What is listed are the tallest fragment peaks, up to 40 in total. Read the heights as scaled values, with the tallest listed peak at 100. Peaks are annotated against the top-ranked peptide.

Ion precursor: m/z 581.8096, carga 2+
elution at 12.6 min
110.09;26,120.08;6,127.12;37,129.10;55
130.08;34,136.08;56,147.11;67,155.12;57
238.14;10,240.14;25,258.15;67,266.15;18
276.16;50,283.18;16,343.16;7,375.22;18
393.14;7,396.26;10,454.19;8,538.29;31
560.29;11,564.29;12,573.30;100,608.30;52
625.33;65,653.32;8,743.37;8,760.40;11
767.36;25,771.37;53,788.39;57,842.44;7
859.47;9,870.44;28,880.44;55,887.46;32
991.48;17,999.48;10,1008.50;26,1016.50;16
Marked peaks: 129.10 -> y1-H2O, 130.08 -> y1-NH3, 136.08 -> imm Y, 147.11 -> y1, 155.12 -> b1, 258.15 -> y2-H2O, 266.15 -> b2-NH3, 276.16 -> y2, 283.18 -> b2, 343.16 -> int IND, 375.22 -> y3, 393.14 -> int NDY, 396.26 -> b3, 538.29 -> y4, 573.30 -> p-NH3++, 608.30 -> b5-NH3, 625.33 -> b5, 653.32 -> y5, 760.40 -> a6, 767.36 -> y6, 771.37 -> b6-NH3, 788.39 -> b6, 859.47 -> a7, 870.44 -> b7-NH3, 880.44 -> y7, 887.46 -> b7, 991.48 -> y8-NH3, 999.48 -> b8-NH3, 1008.50 -> y8, 1016.50 -> b8
Peptide candidates: {"(+26)-KQINDYVEK": "fairly confident"}
Bonds covered: 8 of 8 | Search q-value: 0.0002 | From protein: Alpha-1-antitrypsin (SERPINA1, P01009) | Organism: Homo sapiens | Order not shown by the fragments: none

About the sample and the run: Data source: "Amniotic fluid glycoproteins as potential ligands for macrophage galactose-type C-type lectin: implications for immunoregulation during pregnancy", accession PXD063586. The sample comes from Homo sapiens. Sample conditions: material: amniotic fluid. The peptides result from digestion with trypsin. The mass spectrometer used for acquisition was Orbitrap Exploris 480.